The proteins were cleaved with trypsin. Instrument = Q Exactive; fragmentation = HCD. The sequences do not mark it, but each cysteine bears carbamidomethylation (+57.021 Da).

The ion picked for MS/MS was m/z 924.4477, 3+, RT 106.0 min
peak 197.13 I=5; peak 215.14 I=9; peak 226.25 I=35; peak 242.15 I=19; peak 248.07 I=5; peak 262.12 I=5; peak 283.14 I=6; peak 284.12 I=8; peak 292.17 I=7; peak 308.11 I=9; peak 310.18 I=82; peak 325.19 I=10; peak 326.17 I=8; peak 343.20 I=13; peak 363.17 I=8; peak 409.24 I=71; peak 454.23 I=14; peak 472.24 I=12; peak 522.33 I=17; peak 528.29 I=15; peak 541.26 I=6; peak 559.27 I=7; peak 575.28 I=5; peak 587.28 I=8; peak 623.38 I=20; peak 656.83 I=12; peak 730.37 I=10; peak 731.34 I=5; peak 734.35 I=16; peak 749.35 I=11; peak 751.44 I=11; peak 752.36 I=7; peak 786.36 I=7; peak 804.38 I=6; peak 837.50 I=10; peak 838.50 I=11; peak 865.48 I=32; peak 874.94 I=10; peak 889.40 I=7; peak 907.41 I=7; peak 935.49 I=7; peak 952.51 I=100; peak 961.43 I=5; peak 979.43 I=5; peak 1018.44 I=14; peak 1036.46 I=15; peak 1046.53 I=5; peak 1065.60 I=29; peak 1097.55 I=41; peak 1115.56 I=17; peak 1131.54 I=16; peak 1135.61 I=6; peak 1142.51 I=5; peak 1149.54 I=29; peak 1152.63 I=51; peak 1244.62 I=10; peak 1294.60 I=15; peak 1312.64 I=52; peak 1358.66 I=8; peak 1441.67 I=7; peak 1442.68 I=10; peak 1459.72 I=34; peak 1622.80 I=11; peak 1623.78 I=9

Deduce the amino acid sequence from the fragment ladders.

Precursor record: m/z 924.4477 | charge 3+ | neutral mass 2770.321 Da.

The y ladder begins at 19.018 (water plus a proton) and is read from the C-terminus:
y2 310.18: +291.16 = possibly K + Y (order not shown)
y3 409.24: +99.06 = V
y4 522.33: +113.09 = L/I
y5 623.38: +101.05 = T
y6 751.44: +128.06 = Q
y7 865.48: +114.04 = N
y8 952.51: +87.03 = S
y9 1065.60: +113.09 = L/I
y10 1152.63: +87.03 = S
y12 1459.72: +307.09 = possibly C(+57.02) + F (order not shown)
y13 1622.80: +163.08 = Y
Last y ion to whole peptide (MH+): 1148.53 = an open gap

Starting from a proton (1.007), the b series reads from the N-terminus:
b 242.15: +241.14 = possibly L/I + Q (order not shown)
b 343.20: +101.05 = T
b 472.24: +129.04 = E
b 559.27: +87.03 = S
b 749.35: +190.08 = W(+3.99)
b 907.41: +158.06 = possibly A + S, or G + T (order not shown)
b 1036.46: +129.05 = E
b 1149.54: +113.08 = L/I

Sequence with mass gaps: [241.14]TESW[Trp->Kynurenin][158.06]ELY[307.09]SLSNQTLV[291.16]. L = Leu or Ile.

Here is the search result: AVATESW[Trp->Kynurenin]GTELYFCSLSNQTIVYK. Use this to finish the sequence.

241.14 Da is AVA, whose residues add up to 241.143.
158.06 Da is GT, whose residues add up to 158.069.
307.09 Da is FC[Carbamidomethyl], whose residues add up to 307.099.
291.16 Da is YK, whose residues add up to 291.158.
Peptide mass: 2770.316 Da (calculated).

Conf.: 90%
Peak labels:
y2 310.18
y3 409.24
y4 522.33
y5 623.38
y6 751.44
y7 865.48
y8 952.51
y9 1065.60
y10 1152.63
y11++ 656.83
y12 1459.72
y12++ 730.37
y13 1622.80
b3 242.15
b4 343.20
b5 472.24
b6 559.27
b7 749.35
b9 907.41
b10 1036.46
b11 1149.54
y2-H2O 292.17
y8-NH3 935.49
y10-NH3 1135.61
b4-H2O 325.19
b5-H2O 454.23
b6-H2O 541.26
b7-H2O 731.34
b9-H2O 889.40
b10-H2O 1018.44
b11-H2O 1131.54
b12-H2O 1294.60
b13-H2O 1441.67
internal TI-H2O 197.13
internal TI 215.14
internal CS 248.07
internal FC 308.11
b13-H2O M+1 1442.68